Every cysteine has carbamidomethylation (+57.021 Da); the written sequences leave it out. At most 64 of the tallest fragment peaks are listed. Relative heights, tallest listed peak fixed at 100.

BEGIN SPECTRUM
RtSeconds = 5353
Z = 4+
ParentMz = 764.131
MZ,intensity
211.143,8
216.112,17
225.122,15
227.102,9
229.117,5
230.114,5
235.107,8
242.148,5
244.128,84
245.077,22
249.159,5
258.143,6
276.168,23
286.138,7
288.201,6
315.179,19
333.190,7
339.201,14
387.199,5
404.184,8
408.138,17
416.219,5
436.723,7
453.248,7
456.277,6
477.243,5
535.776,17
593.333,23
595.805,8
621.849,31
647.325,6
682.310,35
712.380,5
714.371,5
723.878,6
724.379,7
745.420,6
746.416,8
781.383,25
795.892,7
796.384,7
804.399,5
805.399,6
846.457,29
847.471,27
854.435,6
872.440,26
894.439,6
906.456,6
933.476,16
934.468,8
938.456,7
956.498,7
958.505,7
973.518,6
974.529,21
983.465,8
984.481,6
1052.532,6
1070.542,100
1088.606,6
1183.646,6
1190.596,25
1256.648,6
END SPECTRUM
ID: WVDK[Trimethyl]IYALM[Oxidation]DAVDEYIPTPERDVEK 0.35 or another sequence or form 0.65
Measured neutral mass: 3052.495 Da
Peak assignments: 872.440 y(7), 436.723 y(7)²⁺, 1070.542 y(9), 535.776 y(9)²⁺, 1183.646 y(10), 795.892 y(13)²⁺, 938.456 y(16)²⁺, 956.498 y(24)³⁺, 847.471 b(6), 647.325 b(10)²⁺, 854.435 b(14)²⁺, 258.143 y(2)-H2O, 1052.532 y(9)-H2O, 723.878 b(12)-NH3²⁺, 781.383 b(13)-NH3²⁺, 286.138 internal DAV, 408.138 internal DEY, 724.379 b(12)-NH3²⁺ iso1

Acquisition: In terms of species, the sample is from Phaeodactylum tricornutum. Sample conditions: material: cells. Proteolytic enzyme: trypsin. Acquisition was done on Q Exactive Plus.